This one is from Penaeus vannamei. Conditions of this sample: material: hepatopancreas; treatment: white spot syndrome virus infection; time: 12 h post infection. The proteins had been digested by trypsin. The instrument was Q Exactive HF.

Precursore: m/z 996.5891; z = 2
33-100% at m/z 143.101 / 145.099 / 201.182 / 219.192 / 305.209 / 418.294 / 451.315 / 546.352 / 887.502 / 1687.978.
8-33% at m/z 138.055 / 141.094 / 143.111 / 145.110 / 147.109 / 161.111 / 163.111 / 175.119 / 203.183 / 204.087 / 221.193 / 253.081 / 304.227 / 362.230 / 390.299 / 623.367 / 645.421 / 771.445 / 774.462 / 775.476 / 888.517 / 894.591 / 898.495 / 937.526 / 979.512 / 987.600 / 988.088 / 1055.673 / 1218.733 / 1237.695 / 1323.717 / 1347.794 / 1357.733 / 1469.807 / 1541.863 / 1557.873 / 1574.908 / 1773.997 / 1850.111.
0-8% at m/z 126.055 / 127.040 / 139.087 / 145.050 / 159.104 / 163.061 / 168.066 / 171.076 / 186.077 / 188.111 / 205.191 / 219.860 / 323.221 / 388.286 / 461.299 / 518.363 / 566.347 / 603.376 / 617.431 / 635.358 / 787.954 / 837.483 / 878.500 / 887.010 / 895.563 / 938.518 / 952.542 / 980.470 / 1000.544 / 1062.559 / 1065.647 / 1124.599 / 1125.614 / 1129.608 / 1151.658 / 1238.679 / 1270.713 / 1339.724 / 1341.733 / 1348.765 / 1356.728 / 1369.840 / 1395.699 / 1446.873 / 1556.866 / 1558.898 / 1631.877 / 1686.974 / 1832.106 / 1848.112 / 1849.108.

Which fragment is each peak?
451.315 -> y1; 566.347 -> y2; 623.367 -> y3; 1055.673 -> y4; 1218.733 -> y5; 1347.794 -> y6; 1574.908 -> y8; 787.954 -> y8++; 418.294 -> b1; 546.352 -> b2; 645.421 -> b3; 774.462 -> b4; 937.526 -> b5; 1369.840 -> b6; 1541.863 -> b8; 771.445 -> b8++; 1556.866 -> y8-H2O; 1557.873 -> y8-NH3; 390.299 -> a1; 518.363 -> a2; 617.431 -> a3; 987.600 -> p-H2O++; 988.088 -> p-NH3++

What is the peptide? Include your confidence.
[+304.2054]-IQVEYK[+304.2054]GDK[+304.2054] (prob. 90%)

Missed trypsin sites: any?
No cut occurred after K6, so the count is 1.